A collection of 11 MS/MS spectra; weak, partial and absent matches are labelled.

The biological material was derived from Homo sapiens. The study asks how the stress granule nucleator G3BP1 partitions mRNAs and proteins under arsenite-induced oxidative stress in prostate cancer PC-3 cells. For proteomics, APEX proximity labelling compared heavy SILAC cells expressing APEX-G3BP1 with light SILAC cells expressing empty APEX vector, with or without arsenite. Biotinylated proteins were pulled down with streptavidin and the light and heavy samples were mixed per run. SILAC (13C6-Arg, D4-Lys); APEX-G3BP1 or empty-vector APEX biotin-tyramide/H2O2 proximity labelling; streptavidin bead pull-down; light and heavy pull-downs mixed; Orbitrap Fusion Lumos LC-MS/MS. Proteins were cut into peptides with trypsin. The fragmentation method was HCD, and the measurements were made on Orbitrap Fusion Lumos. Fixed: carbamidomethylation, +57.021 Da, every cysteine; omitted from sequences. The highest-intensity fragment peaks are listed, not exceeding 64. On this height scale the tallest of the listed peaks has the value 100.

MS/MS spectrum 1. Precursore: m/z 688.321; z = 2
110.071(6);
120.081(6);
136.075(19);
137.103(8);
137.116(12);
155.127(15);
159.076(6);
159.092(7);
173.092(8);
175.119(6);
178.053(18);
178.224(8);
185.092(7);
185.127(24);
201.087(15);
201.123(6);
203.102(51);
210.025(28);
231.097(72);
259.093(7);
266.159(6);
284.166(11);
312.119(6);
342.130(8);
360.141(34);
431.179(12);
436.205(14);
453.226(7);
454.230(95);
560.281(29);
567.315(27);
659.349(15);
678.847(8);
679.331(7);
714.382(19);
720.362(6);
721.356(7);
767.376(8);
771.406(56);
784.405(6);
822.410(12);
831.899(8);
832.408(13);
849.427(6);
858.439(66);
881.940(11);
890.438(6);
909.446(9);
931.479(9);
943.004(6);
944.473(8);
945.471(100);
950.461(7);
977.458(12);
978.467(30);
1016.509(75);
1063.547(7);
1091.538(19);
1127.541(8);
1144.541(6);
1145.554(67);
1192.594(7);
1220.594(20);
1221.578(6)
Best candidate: TEEASSGFLPGDR[+10.0083] - near certain
Species: Homo sapiens
Annotation:
120.08: Imm-F
159.08: int. AS
173.09: int. EA-CO
185.13: y(1)
201.09: int. EA
203.10: a(2)
231.10: b(2)
259.09: int. EE
342.13: b(3)-H2O
360.14: b(3)
431.18: b(4)
454.23: y(4)
567.32: y(5)
714.38: y(6)
771.41: y(7)
858.44: y(8)
945.47: y(9)
1016.51: y(10)
1127.54: y(11)-H2O
1145.55: y(11)

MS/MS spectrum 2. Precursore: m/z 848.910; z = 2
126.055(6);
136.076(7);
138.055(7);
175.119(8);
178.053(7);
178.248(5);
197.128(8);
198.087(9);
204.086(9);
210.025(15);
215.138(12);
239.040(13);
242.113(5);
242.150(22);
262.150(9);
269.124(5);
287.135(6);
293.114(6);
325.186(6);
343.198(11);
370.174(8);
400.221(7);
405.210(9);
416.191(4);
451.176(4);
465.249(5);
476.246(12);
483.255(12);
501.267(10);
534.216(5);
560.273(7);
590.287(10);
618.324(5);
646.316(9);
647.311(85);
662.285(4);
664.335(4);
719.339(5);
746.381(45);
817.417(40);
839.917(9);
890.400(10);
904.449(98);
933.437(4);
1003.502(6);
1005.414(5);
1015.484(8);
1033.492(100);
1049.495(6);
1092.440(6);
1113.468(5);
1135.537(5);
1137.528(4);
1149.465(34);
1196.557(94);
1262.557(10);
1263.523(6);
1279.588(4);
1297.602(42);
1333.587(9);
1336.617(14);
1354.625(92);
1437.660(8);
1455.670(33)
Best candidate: QIGDR[+10.0083]VIQGCCGNIP - long shot
Annotation:
242.15: b(2)
325.19: y(3)-H2O
343.20: y(3)
400.22: y(4)
719.34: y(13)-H2O++
1279.59: b(11)-H2O
1297.60: b(11)
1336.62: b(12)-H2O
1354.63: b(12)
1437.66: y(13)-H2O
1455.67: y(13)

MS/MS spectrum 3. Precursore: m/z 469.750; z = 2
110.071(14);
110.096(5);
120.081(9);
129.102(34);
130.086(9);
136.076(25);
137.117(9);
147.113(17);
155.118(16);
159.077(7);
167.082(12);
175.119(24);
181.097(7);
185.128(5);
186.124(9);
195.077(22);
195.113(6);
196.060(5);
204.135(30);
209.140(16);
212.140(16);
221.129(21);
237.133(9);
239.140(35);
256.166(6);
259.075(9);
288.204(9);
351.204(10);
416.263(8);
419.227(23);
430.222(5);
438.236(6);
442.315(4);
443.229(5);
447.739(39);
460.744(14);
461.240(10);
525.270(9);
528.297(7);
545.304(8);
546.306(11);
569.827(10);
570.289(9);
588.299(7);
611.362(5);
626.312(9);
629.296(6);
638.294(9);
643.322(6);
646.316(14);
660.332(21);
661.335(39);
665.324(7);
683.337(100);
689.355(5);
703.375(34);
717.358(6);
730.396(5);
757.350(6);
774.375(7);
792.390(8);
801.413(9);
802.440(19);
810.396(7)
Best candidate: [+26.0157]-TKGTSSFGK - likely
Annotation:
120.08: Imm-F
129.10: y(1)-H2O
130.09: y(1)-NH3
147.11: y(1)
186.12: y(2)-H2O
204.14: y(2)
239.14: b(2)-NH3
256.17: b(2)
351.20: y(3)
438.24: y(4)
460.74: parent-H2O++
461.24: parent-NH3++
525.27: y(5)
570.29: b(6)-H2O
588.30: b(6)
626.31: y(6)
665.32: y(7)-H2O
683.34: y(7)
717.36: b(7)-H2O
774.38: b(8)-H2O
792.39: b(8)

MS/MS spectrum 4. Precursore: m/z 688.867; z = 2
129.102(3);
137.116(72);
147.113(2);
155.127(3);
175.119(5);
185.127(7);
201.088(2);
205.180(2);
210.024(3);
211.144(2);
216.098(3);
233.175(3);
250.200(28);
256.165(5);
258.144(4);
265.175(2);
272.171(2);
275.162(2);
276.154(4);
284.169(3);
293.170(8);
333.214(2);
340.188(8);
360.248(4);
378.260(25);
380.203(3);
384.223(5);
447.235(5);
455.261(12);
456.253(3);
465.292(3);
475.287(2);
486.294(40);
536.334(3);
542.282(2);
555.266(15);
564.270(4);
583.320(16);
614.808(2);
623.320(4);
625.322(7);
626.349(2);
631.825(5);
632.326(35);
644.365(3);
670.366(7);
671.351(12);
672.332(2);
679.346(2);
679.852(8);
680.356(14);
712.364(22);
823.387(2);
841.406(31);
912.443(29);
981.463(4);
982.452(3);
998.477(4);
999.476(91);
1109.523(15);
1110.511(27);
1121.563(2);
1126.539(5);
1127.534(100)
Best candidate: LK[+8.0142]QSAEEQAQAR[+10.0083] - near certain
Species: Homo sapiens
Annotation:
185.13: y(1)
201.09: int. AE
216.10: int. QS
233.18: b(2)-NH3
250.20: b(2)
256.17: y(2)
265.18: int. K[+8.0142]Q
360.25: b(3)-H2O
378.26: b(3)
384.22: y(3)
455.26: y(4)
465.29: b(4)
536.33: b(5)
555.27: y(10)-H2O++
564.27: y(10)++
583.32: y(5)
623.32: y(11)-H2O++
632.33: y(11)++
680.36: parent-NH3++
712.36: y(6)
841.41: y(7)
912.44: y(8)
981.46: y(9)-H2O
982.45: y(9)-NH3
999.48: y(9)
1109.52: y(10)-H2O
1110.51: y(10)-NH3
1121.56: b(10)
1127.53: y(10)

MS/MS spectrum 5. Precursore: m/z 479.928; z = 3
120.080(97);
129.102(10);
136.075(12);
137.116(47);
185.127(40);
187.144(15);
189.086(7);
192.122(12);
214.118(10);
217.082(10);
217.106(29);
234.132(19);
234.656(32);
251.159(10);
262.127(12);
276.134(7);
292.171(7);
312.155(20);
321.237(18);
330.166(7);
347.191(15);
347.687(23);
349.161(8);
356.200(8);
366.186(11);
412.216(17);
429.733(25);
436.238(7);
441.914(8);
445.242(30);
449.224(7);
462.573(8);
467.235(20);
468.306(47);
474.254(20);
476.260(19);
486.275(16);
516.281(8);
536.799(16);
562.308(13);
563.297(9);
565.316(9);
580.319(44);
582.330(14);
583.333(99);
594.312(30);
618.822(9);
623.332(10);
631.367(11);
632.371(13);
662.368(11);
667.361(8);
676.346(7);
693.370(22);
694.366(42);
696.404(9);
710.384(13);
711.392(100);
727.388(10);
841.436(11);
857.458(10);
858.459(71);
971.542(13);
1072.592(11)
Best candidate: NK[+8.0142]DTLFQDFK[+8.0142]R[+10.0083] - near certain
Species: Homo sapiens
Annotation:
120.08: Imm-F
185.13: y(1)
189.09: int. DT-CO
217.08: int. DT
234.13: b(2)-NH3
234.66: y(3)++
251.16: b(2)
276.13: int. FQ
292.17: y(4)++
312.16: int. DTL-H2O
321.24: y(2)
330.17: int. DTL
347.19: y(5)-H2O++
347.69: y(5)-NH3++
349.16: b(3)-NH3
356.20: y(5)++
366.19: b(3)
429.73: y(6)++
441.91: y(10)+++
449.22: b(4)-H2O
467.24: b(4)
468.31: y(3)
474.25: parent-NH3+++
486.28: y(7)++
536.80: y(8)++
562.31: b(5)-H2O
563.30: b(5)-NH3
565.32: y(4)-H2O
580.32: b(5)
583.33: y(4)
594.31: y(9)++
618.82: b(10)-NH3++
662.37: y(10)++
694.37: y(5)-NH3
711.39: y(5)
727.39: b(6)
841.44: y(6)-NH3
858.46: y(6)
971.54: y(7)
1072.59: y(8)

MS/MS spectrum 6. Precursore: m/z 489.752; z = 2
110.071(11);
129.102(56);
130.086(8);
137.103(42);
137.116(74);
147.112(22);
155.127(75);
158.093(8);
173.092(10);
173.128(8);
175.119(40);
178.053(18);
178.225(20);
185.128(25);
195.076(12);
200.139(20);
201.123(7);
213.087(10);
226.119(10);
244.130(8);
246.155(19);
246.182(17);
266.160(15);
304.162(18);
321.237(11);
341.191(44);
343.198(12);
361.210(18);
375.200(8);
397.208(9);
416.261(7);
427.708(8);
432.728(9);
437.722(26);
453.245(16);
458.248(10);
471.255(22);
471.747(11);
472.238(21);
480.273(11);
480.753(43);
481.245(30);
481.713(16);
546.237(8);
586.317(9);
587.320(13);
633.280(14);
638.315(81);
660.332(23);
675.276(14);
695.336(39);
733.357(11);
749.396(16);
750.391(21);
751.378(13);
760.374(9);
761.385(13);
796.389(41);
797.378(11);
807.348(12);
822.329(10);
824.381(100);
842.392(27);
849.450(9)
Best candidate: NLR[+10.0083]EDGEK[+8.0142] - near certain
Annotation:
137.12: y(1)-H2O
155.13: y(1)
200.14: a(2)
266.16: y(2)-H2O
341.19: y(3)
432.73: y(7)++
480.75: parent-H2O++
481.25: parent-NH3++
638.32: b(5)
695.34: b(6)
733.36: y(6)-H2O
751.38: y(6)
796.39: a(7)
807.35: b(7)-NH3
824.38: b(7)

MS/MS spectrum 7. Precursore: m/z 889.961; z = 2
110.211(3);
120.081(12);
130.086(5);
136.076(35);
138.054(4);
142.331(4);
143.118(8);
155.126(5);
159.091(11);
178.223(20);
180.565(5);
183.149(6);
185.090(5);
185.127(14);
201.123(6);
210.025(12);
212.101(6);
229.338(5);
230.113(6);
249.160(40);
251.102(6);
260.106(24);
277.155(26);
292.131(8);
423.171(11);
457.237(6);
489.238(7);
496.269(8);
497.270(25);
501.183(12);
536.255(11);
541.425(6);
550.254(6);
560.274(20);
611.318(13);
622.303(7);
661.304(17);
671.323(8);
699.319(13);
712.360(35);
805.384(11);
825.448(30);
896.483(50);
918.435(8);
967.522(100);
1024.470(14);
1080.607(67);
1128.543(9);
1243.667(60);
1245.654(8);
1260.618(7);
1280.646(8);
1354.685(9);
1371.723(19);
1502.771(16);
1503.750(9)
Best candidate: YIMQYIAAITNPSQR[+10.0083] - near certain
Species: Homo sapiens
Annotation:
136.08: Imm-Y
185.09: int. PS
185.13: y(1)
249.16: a(2)
260.11: int. MQ
277.16: b(2)
292.13: int. QY
423.17: int. MQY
497.27: y(4)
536.26: b(4)
611.32: y(5)
671.32: a(5)
699.32: b(5)
712.36: y(6)
825.45: y(7)
896.48: y(8)
967.52: y(9)
1080.61: y(10)
1243.67: y(11)
1371.72: y(12)
1502.77: y(13)

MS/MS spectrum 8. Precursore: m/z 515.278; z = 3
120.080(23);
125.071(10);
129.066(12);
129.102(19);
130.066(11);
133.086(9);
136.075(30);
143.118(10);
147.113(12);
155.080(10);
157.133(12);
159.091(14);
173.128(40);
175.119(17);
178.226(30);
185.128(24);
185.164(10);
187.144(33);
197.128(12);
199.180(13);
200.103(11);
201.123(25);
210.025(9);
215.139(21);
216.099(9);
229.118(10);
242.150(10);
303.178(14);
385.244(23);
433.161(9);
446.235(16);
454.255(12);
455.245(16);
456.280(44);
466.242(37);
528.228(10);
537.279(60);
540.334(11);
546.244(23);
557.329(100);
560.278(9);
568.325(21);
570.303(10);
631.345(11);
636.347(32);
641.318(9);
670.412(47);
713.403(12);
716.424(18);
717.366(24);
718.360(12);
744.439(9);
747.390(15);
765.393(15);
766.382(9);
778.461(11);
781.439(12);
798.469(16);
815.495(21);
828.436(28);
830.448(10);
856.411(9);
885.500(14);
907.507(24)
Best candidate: ITESDLSQLTASIR[+10.0083] - near certain
Species: Homo sapiens
Annotation:
185.13: y(1)
187.14: a(2)
197.13: b(2)-H2O
215.14: b(2)
385.24: y(3)
456.28: y(4)
528.23: b(5)-H2O
546.24: b(5)
557.33: y(5)
641.32: b(6)-H2O
670.41: y(6)
781.44: y(7)-NH3
798.47: y(7)
856.41: b(8)-H2O
885.50: y(8)

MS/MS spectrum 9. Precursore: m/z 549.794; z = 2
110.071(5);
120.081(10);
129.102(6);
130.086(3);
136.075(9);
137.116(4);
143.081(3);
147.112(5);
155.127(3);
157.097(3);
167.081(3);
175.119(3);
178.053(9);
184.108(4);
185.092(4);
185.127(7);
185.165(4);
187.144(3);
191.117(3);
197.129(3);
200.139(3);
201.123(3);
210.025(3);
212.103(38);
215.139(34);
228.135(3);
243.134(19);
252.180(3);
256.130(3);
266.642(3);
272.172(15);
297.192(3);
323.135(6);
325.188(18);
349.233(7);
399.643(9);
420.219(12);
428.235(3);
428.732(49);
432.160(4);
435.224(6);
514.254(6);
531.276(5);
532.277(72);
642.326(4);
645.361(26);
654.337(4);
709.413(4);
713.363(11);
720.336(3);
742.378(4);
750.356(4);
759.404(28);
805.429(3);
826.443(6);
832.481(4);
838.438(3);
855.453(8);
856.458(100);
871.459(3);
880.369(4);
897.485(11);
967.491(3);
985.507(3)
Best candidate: IEPNLPSYR[+10.0083] - near certain
Species: Homo sapiens
Annotation:
136.08: Imm-Y
157.10: int. PS-CO
167.08: int. PS-H2O
184.11: int. PN-CO
185.09: int. PS
185.13: y(1)
200.14: int. NL-CO
212.10: int. PN
215.14: a(2)
228.14: int. NL
243.13: b(2)
266.64: y(4)++
325.19: int. PNL
420.22: y(7)-NH3++
428.73: y(7)++
435.22: y(3)
532.28: y(4)
645.36: y(5)
742.38: y(6)-NH3
759.40: y(6)
856.46: y(7)
967.49: y(8)-H2O
985.51: y(8)

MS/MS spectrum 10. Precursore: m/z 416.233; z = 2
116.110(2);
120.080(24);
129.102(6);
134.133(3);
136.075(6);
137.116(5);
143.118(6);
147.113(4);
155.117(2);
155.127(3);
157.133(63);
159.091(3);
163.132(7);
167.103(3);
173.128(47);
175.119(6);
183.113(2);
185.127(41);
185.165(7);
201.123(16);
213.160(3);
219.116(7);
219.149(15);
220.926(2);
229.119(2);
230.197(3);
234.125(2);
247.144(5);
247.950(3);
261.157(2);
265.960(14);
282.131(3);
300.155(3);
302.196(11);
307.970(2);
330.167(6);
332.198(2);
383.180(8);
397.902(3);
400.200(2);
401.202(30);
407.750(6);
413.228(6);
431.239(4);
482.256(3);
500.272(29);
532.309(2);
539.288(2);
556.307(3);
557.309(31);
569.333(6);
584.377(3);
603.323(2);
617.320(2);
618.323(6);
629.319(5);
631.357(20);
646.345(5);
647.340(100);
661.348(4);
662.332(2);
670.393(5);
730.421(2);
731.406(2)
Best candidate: AIFVTDR[+10.0083] - very likely
Species: Homo sapiens
Annotation:
120.08: Imm-F
157.13: a(2)
173.13: int. VT-CO
183.11: int. VT-H2O
185.13: b(2)
201.12: int. VT
219.15: int. FV-CO
247.14: int. FV
300.16: y(2)
332.20: b(3)
401.20: y(3)
482.26: y(4)-H2O
500.27: y(4)
532.31: b(5)
647.34: b(6)

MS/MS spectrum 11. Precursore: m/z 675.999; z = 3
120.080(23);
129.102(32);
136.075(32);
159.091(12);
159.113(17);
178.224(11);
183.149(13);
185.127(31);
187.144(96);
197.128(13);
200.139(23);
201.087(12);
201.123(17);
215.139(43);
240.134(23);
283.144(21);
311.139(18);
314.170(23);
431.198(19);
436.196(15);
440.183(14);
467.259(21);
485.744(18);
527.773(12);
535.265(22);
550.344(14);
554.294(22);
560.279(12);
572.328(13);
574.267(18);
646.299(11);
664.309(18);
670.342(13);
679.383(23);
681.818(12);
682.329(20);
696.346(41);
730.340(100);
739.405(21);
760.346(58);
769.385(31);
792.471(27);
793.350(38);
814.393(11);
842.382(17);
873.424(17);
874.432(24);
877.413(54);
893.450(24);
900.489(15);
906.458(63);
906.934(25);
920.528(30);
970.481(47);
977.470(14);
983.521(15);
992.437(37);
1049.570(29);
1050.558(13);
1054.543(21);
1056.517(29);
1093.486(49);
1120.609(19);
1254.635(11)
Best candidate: TLLDQHGQYPIWM[+15.9949]NQR[+10.0083] - very likely
Species: Homo sapiens
Annotation:
136.08: Imm-Y
159.09: Imm-W
185.13: y(1)
187.14: a(2)
197.13: b(2)-H2O
215.14: b(2)
485.74: y(7)++
574.27: y(4)
696.35: y(5)-CH4SO
760.35: y(5)
873.42: y(6)
893.45: b(8)
970.48: y(7)
1056.52: b(9)
1254.64: y(10)-CH4SO